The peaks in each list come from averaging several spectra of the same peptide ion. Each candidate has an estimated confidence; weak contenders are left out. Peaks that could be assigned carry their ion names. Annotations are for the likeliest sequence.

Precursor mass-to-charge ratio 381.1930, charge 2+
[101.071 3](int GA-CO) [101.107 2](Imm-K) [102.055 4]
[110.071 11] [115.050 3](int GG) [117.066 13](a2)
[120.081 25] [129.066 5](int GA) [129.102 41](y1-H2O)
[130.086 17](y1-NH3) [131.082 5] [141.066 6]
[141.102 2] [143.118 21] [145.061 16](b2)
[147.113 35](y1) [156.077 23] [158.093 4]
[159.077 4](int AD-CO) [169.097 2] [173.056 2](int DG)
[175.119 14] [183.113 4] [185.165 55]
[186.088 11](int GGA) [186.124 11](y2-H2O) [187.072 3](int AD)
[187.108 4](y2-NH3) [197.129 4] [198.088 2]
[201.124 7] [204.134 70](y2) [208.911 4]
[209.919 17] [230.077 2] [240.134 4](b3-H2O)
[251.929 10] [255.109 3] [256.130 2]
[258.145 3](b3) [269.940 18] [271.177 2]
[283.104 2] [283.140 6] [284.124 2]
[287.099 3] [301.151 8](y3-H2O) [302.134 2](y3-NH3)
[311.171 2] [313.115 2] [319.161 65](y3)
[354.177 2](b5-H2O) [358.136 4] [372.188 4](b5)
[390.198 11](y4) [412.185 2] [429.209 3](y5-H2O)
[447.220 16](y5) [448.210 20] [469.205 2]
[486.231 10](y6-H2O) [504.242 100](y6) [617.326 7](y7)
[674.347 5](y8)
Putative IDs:
1. SGIGGADGK - 99%
Mods: none; Intensity explained: 62%

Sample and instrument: This sample is of Escherichia coli origin. The technique used to fragment the peptides was HCD.